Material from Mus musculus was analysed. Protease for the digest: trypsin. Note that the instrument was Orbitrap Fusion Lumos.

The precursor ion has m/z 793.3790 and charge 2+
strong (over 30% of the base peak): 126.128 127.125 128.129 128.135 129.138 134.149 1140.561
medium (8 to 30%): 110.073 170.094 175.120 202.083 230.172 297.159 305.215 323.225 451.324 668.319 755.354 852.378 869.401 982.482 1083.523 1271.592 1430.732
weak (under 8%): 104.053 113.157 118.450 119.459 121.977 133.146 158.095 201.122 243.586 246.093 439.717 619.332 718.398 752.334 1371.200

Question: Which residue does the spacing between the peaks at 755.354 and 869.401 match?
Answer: The distance between the peaks is 114.047, which fits the residue mass of asparagine (N), 114.043.

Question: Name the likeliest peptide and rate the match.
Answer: LSNMGTLNSSMQFR [confident]

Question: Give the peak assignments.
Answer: imm(M) 104.05 | y(1)-17 158.10 | y(1) 175.12 | b(2) 201.12 | b(3)-18 297.16 | y(5) 668.32 | y(6) 755.35 | y(7)-17 852.38 | y(7) 869.40 | y(8) 982.48 | y(9) 1083.52 | y(10) 1140.56 | y(11) 1271.59

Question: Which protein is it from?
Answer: Prickle-like protein 2 (Prickle2, Q80Y24), residues 588 to 601.

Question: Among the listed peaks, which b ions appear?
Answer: b2.

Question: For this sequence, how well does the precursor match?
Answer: The error is +2.9 ppm relative to the theoretical m/z of 793.3767.